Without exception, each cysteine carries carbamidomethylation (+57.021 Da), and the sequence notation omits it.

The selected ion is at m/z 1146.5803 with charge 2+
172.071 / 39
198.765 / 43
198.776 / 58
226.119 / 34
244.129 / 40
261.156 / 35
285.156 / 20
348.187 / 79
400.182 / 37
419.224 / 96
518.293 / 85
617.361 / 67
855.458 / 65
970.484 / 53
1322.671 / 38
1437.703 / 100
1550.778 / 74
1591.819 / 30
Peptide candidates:
#1 GNLDVDKLN(deam)GDWFSIVVASNK | 0.99
Mods: deamidation on N9; Elemental formula: C102H158N26O34; Monoisotopic mass: 2291.1434 Da; Explained intensity: 83%; Bonds covered: 11 of 20; Precursor neutral mass: 2291.146 Da; Stretches of unproven order: G1-N2, V5-K7, G10-I15, N20-K21
Fragment assignments:
172.071 / 39 = b2
198.765 / 43 = ?
198.776 / 58 = ?
226.119 / 34 = ?
244.129 / 40 = y2-NH3
261.156 / 35 = y2
285.156 / 20 = b3
348.187 / 79 = y3
400.182 / 37 = b4
419.224 / 96 = y4
518.293 / 85 = y5
617.361 / 67 = y6
855.458 / 65 = b8
970.484 / 53 = b9
1322.671 / 38 = y12
1437.703 / 100 = y13
1550.778 / 74 = y14
1591.819 / 30 = ?

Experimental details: The sample is from Rattus norvegicus. The sample: method: nanoLC-MS/MS, data-dependent acquisition, label-free. The digestion used trypsin.